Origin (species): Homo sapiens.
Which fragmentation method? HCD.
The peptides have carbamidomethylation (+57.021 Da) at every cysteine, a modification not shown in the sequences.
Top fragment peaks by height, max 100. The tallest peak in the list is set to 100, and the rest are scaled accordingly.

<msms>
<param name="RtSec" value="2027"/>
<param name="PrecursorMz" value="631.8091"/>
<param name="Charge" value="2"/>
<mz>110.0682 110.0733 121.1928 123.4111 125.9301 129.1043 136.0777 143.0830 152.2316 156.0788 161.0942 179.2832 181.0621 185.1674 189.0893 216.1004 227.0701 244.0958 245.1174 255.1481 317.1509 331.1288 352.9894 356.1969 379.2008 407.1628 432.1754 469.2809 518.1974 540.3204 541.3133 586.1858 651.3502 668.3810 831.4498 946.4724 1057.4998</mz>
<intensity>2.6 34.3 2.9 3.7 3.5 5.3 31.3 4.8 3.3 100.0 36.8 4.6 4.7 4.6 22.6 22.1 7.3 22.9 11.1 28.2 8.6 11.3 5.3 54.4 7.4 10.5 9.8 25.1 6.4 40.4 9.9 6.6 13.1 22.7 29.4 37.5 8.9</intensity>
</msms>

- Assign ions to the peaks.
  156.0788 y1 +H, 255.1481 y2 +V, 356.1969 y3 +T, 469.2809 y4 +L, 540.3204 y5 +A, 668.3810 y6 +Q, 831.4498 y7 +Y, 946.4724 y8 +D, 189.0893 b2 +TS, 317.1509 b3 +Q, 432.1754 b4 +D, 651.3502 y6-NH3, 1057.4998 y9-NH3, 161.0942 a2, 216.1004 internal SQ, 244.0958 internal QD, 331.1288 internal SQD, 407.1628 internal QDY, 110.0733 imm(H), 136.0777 imm(Y)

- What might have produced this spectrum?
  TSQDYQALTVH
Posterior probability: 99%

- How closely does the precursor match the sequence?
  Taking 631.8042 as the calculated m/z, the error equals +7.7 ppm.

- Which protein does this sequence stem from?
  Condensin complex subunit 3 (NCAPG, Q9BPX3), residues 817 to 827.

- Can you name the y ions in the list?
  y1, y2, y3, y4, y5, y6, y7 and y8.